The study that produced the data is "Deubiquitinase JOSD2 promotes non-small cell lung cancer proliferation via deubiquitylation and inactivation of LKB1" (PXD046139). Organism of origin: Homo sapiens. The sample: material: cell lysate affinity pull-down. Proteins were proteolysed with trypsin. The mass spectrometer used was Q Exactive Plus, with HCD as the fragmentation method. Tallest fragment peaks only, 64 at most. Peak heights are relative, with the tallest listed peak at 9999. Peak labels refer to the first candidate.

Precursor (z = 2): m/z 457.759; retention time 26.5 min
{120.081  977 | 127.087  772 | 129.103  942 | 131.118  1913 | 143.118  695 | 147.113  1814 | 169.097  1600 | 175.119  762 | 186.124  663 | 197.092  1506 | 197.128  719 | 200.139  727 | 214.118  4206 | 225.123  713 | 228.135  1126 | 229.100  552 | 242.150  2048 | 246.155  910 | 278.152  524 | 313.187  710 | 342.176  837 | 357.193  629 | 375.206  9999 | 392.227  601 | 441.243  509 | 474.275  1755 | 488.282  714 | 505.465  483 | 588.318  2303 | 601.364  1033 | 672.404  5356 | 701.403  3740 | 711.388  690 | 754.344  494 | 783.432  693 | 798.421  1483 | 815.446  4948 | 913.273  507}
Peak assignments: 375.21 y3; 815.45 y7; 214.12 b2; 701.40 y6; 588.32 y5; 147.11 y1; 474.28 y4; 197.09 b2-NH3; 798.42 y7-NH3; 228.14 int NI; 129.10 y1-H2O; 342.18 int NIN; 200.14 int NI-CO; 197.13 int VP; 186.12 a2; 229.10 int PM; 278.15 y2; 441.24 b4
Likeliest peptide: VNINVPMK 0.99
Backbone bonds with an ion: 7 of 7; Protein match: Cullin-1 (CUL1, Q13616); Precursor neutral mass: 913.503 Da; Order not shown by the fragments: none